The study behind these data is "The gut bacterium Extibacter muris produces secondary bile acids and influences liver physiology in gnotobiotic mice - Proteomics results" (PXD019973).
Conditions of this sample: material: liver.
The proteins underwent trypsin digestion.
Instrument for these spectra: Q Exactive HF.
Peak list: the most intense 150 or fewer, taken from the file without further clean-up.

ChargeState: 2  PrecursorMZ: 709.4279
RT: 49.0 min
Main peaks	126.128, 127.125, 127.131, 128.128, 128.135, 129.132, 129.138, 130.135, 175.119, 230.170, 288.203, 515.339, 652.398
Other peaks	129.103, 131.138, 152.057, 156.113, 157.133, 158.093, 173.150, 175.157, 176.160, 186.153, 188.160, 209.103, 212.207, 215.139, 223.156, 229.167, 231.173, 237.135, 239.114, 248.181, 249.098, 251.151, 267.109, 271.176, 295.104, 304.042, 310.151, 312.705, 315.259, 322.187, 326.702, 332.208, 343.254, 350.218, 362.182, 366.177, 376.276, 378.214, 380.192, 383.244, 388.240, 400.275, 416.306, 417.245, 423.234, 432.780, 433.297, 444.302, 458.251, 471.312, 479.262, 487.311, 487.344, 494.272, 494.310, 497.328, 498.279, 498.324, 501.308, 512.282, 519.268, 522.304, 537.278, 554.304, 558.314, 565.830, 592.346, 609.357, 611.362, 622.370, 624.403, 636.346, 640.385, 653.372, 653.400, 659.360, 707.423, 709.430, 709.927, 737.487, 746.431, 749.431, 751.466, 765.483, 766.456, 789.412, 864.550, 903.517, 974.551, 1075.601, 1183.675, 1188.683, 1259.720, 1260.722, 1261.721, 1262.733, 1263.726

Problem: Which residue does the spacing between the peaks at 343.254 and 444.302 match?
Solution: They sit 101.048 apart, and that matches threonine (T) (residue mass 101.048).

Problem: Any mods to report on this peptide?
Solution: Yes, the peptide is modified: a TMT 6/10/11-plex tag on the N-terminus.

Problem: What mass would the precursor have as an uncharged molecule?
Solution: A neutral mass of 1416.841 Da follows from (m/z − 1.00728) × 2.

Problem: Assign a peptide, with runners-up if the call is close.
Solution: {"[TMT6plex]-ITAHLVHELR": "99%"}

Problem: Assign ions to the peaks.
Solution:
| m/z | ion |
|---|---|
| 126.13 | tag reporter |
| 127.13 | tag reporter |
| 127.13 | tag reporter |
| 128.13 | tag reporter |
| 128.14 | tag reporter |
| 129.13 | tag reporter |
| 129.14 | tag reporter |
| 130.14 | tag reporter |
| 131.14 | tag reporter |
| 158.09 | y1-NH3 |
| 175.12 | y1 |
| 209.10 | internal AH |
| 223.16 | internal HL-CO |
| 230.17 | cleaved tag |
| 231.17 | cleaved tag 13C |
| 237.14 | internal VH |
| 239.11 | internal HE-CO |
| 249.10 | internal HE-H2O |
| 251.15 | internal HL |
| 267.11 | internal HE |
| 271.18 | y2-NH3 |
| 288.20 | y2 |
| 310.15 | internal TAH |
| 315.26 | a1 |
| 322.19 | internal AHL |
| 343.25 | b1 |
| 350.22 | internal HLV |
| 362.18 | internal HEL-H2O |
| 366.18 | internal VHE |
| 380.19 | internal HEL |
| 383.24 | b5++ |
| 416.31 | a2 |
| 417.25 | y3 |
| 423.23 | internal TAHL |
| 432.78 | b6++ |
| 444.30 | b2 |
| 479.26 | y8-NH3++ |
| 487.34 | a3 |
| 497.33 | b3-H2O |
| 501.31 | b7++ |
| 515.34 | b3 |
| 537.28 | y4-NH3 |
| 554.30 | y4 |
| 565.83 | b8++ |
| 622.37 | b9++ |
| 624.40 | a4 |
| 636.35 | y5-NH3 |
| 652.40 | b4 |
| 653.37 | y5 |
| 653.40 | b4 13C |
| 709.43 | p++ |
| 709.93 | p++ 13C |
| 737.49 | a5 |
| 749.43 | y6-NH3 |
| 765.48 | b5 |
| 766.46 | y6 |
| 864.55 | b6 |
| 903.52 | y7 |
| 974.55 | y8 |
| 1075.60 | y9 |

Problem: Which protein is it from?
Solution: 3-ketoacyl-CoA thiolase, mitochondrial (Acaa2, Q8BWT1), residues 361 to 370.

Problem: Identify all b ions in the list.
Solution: b1, b2, b3, b4, b5, b6, b7, b8 and b9.

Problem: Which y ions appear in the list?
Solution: y1, y2, y3, y4, y5, y6, y7, y8 and y9.

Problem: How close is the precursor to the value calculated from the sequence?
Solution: The m/z should be 709.4275 in theory, so the error is +0.6 ppm.